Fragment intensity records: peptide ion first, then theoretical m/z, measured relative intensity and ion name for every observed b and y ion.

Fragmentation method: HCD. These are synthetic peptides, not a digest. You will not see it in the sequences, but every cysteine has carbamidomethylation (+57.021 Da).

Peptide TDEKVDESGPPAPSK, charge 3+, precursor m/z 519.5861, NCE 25
147.113 2 y1+
217.082 21 b2+
234.145 2 y2+
298.674 100 y6++
327.184 18 y7++
331.198 22 y3+
344.661 3 b6++
346.124 2 b3+
370.701 7 y8++
402.235 5 y4+
409.182 8 b7++
452.698 11 b8++
474.219 2 b4+
481.209 11 b9++
499.287 85 y5+
529.735 8 b10++
573.288 4 b5+
578.262 2 b11++
596.340 57 y6+
606.317 6 y12++
613.780 2 b12++
653.362 30 y7+
670.838 34 y13++
688.315 10 b6+
728.352 23 y14++
740.394 14 y8+
817.357 15 b7+
869.436 2 y9+
904.389 10 b8+
961.411 46 b9+
984.463 1 y10+
1083.532 1 y11+

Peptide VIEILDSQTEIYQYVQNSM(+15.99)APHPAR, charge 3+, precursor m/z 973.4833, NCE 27
175.119 9 y1+
213.160 73 b2+
342.202 100 b3+
343.209 40 y3+
441.716 1 y8++
455.286 48 b4+
480.268 2 y4+
562.767 3 y10++
568.370 8 b5+
577.320 19 y5+
612.301 3 y11++
648.358 10 y6+
683.397 6 b6+
693.833 3 y12++
757.862 4 y13++
770.429 2 b7+
795.393 4 y7+
839.394 12 y14++
882.425 9 y8+
895.936 8 y15++
960.457 12 y16++
996.468 12 y9+
999.536 2 b9+
1010.981 25 y17++
1075.010 12 y18++
1118.526 37 y19++
1124.527 17 y10+
1176.040 81 y20++
1223.595 18 y11+
1232.582 73 y21++
1289.124 25 y22++
1337.147 1 b23++
1353.645 36 y23++
1386.658 10 y12+
1410.187 2 y24++
1514.717 6 y13+
1677.780 9 y14+
1790.864 3 y15+

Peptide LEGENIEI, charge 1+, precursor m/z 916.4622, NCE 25
243.134 16 b2+
261.145 6 y2+
300.155 7 b3+
429.198 12 b4+
488.271 7 y4+
543.241 72 b5+
656.325 100 b6+
674.336 7 y6+
785.368 51 b7+

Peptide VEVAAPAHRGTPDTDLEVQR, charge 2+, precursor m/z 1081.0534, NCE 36
175.119 61 y1+
229.118 48 b2+
303.178 12 y2+
328.187 30 b3+
399.224 18 b4+
402.246 33 y3+
644.373 100 y5+
693.852 6 y12++
759.371 18 b15++
846.427 9 y15++
860.447 61 y7+
880.434 6 b17++
931.511 6 b9+
966.998 24 y18++
1031.519 6 y19++
1072.527 48 y9+
1230.596 27 y11+
1301.660 39 b13+
1517.734 27 b15+
1986.988 6 b19+

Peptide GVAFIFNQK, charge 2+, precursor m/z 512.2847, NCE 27
147.113 3 y1+
157.097 59 b2+
228.134 50 b3+
275.171 5 y2+
325.187 5 y5++
375.203 18 b4+
389.214 23 y3+
398.721 10 y6++
434.240 10 y7++
488.287 7 b5+
536.283 82 y4+
635.355 2 b6+
649.367 94 y5+
796.435 71 y6+
867.472 100 y7+

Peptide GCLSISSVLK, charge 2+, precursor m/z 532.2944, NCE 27
147.113 4 y1+
218.059 81 b2+
260.197 5 y2+
331.143 15 b3+
359.265 2 y3+
418.175 6 b4+
423.768 2 y8++
446.297 5 y4+
503.784 6 y9++
533.329 24 y5+
646.413 24 y6+
733.445 100 y7+
846.529 89 y8+

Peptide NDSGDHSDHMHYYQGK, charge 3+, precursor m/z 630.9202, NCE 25
147.113 7 y1+
204.134 5 y2+
230.077 34 b2+
317.109 7 b3+
398.193 15 y6++
483.171 10 b9++
489.158 5 b5+
532.243 25 y8++
548.691 8 b10++
617.221 9 b11++
626.216 6 b6+
633.272 14 y10++
658.320 15 y5+
698.752 6 b12++
701.802 30 y11++
759.315 8 y12++
780.284 5 b13++
787.826 53 y13++
795.378 21 y6+
828.275 7 b8+
831.342 100 y14++
872.824 7 b15++
888.855 26 y15++
965.334 6 b9+

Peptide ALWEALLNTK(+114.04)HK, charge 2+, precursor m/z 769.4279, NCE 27
147.113 5 y1+
185.128 8 b2+
284.172 12 y2+
371.208 11 b3+
500.250 17 b4+
519.806 7 y8++
526.310 3 y3+
571.287 22 b5+
584.328 10 y9++
627.357 11 y4+
677.367 100 y10++
684.372 23 b6+
696.375 3 b11++
733.909 8 y11++
741.400 46 y5+
797.456 10 b7+
854.484 49 y6+
967.568 43 y7+
1038.605 46 y8+
1167.648 28 y9+
1254.684 3 b10+
1353.727 13 y10+

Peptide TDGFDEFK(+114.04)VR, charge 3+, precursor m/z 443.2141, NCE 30
175.119 54 y1+
217.082 49 b2+
258.666 4 y3++
274.103 11 b3+
274.187 85 y2+
332.200 12 y4++
421.172 6 b4+
454.235 5 y6++
516.325 100 y3+
527.769 11 y7++
536.199 14 b5+
556.280 5 y8++
613.794 2 y9++
663.394 75 y4+
665.241 3 b6+
792.436 34 y5+
812.310 2 b7+
907.463 55 y6+
1054.532 2 y7+

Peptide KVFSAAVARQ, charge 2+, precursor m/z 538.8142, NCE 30
147.076 4 y1+
228.171 17 b2+
303.178 2 y2+
374.215 6 y3+
375.239 7 b3+
462.271 2 b4+
465.780 6 b9++
473.283 9 y4+
533.308 4 b5+
544.320 20 y5+
604.345 2 b6+
615.357 18 y6+
702.389 36 y7+
849.458 100 y8+
948.526 28 y9+

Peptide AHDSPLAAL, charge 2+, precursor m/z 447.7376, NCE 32
132.102 100 y1+
203.139 63 y2+
209.103 27 b2+
254.611 9 b5++
311.153 4 b6++
324.130 23 b3+
346.672 7 b7++
411.162 55 b4+
508.215 38 b5+
621.299 90 b6+
692.336 92 b7+
763.373 29 b8+

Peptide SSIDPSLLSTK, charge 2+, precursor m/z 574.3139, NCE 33
147.113 3 y1+
175.071 22 b2+
248.160 4 y2+
288.155 2 b3+
335.193 15 y3+
373.226 25 y7++
403.182 7 b4+
430.740 2 y8++
448.277 12 y4+
561.361 6 y5+
648.393 12 y6+
745.445 100 y7+
860.472 44 y8+
973.556 11 y9+

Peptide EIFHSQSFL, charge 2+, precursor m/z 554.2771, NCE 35
132.102 100 y1+
243.134 37 b2+
279.170 36 y2+
359.680 12 y6++
527.261 25 b4+
614.293 19 b5+
742.352 21 b6+
829.384 38 b7+
976.452 18 b8+

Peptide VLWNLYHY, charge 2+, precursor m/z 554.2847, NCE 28
182.081 100 y1+
213.160 25 b2+
319.140 34 y2+
448.208 9 y6++
482.203 8 y3+
504.751 4 y7++
595.287 10 y4+
709.330 26 y5+
895.410 95 y6+
1008.494 12 y7+